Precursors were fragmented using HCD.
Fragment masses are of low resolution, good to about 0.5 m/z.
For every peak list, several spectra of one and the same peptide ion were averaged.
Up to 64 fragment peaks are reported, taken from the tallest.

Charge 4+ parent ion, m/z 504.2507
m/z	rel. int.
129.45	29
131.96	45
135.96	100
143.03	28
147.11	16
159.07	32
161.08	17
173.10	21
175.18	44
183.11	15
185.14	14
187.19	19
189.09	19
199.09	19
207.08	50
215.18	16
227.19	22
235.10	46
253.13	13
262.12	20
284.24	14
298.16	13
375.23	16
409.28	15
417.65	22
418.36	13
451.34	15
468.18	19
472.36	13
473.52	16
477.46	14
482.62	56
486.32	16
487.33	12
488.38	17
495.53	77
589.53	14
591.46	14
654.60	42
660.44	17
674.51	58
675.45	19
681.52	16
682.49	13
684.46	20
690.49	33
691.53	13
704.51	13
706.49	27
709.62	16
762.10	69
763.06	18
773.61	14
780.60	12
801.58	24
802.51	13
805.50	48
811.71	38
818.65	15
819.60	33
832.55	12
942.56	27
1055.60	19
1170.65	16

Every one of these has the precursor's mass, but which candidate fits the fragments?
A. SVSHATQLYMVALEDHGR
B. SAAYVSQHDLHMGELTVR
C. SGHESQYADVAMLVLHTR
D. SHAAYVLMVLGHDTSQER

B, i.e. SAAYVSQHDLHMGELTVR. The number of matched b and y ions is 6 for A, 12 for B, 6 for C and 3 for D.

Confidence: confident
Explained peaks:
| m/z | ion |
|---|---|
| 135.96 | imm(Y) |
| 159.07 | b2 |
| 175.18 | y1 |
| 375.23 | y3 or b4-18 |
| 488.38 | y4 |
| 654.60 | y11(2+) |
| 674.51 | y6 |
| 675.45 | y6 isotope |
| 690.49 | b13-18(2+) |
| 762.10 | y13(2+) |
| 805.50 | y7 |
| 811.71 | y14(2+) |
| 942.56 | y8 |
| 1055.60 | y9 |
| 1170.65 | y10 |